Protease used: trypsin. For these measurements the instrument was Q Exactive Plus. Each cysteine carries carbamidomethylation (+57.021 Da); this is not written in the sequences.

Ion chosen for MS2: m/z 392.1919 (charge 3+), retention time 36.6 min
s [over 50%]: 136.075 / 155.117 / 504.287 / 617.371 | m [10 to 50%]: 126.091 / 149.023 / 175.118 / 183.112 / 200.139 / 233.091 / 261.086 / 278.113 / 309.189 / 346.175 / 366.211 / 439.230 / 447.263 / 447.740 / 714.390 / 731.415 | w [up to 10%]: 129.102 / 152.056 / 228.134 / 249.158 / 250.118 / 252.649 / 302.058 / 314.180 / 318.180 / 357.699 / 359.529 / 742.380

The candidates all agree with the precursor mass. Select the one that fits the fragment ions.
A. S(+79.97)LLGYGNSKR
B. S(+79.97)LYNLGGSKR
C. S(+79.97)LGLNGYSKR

Result: B, S(+79.97)LYNLGGSKR. Ion matches (b and y): 4 for A, 9 for B and 3 for C.

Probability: 0.99
Peak assignments: 136.075 -> immonium Y | 175.118 -> y1 | 183.112 -> b2-98 | 200.139 -> int. NL-28 | 228.134 -> int. NL | 250.118 -> int. YN-28 | 252.649 -> y5^2 | 278.113 -> int. YN | 309.189 -> y6^2 | 346.175 -> b3-98 | 357.699 -> y7-17^2 | 359.529 -> p-98^3 | 366.211 -> y7^2 | 439.230 -> y8-17^2 | 447.263 -> y4 | 447.740 -> y8^2 | 504.287 -> y5 | 617.371 -> y6 | 714.390 -> y7-17 | 731.415 -> y7